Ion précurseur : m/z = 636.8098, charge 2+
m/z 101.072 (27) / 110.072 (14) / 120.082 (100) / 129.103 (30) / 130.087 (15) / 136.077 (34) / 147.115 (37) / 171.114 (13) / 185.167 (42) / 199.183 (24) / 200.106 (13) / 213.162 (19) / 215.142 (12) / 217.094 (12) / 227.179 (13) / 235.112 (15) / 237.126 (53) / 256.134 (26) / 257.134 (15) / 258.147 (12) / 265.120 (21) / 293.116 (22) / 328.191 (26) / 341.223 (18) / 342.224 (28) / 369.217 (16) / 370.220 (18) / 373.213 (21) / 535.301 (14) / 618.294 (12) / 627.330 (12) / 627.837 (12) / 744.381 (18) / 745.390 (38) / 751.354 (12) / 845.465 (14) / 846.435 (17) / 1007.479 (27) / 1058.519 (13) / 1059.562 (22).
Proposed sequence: FDNEQLFTMK, low, 40%
Precursor neutral mass: 1271.605 Da
Fragment matches: 147.115 y1; 129.103 y1-H2O; 130.087 y1-NH3; 235.112 a2; 101.072 Q immonium; 120.082 F immonium

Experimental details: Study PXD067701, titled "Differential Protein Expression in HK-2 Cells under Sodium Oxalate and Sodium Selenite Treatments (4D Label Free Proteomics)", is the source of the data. Species of origin: Homo sapiens. Conditions of this sample: strain: HK-2; material: cells. Protein digestion was performed with trypsin. Fragmentation: HCD; instrument: Q Exactive.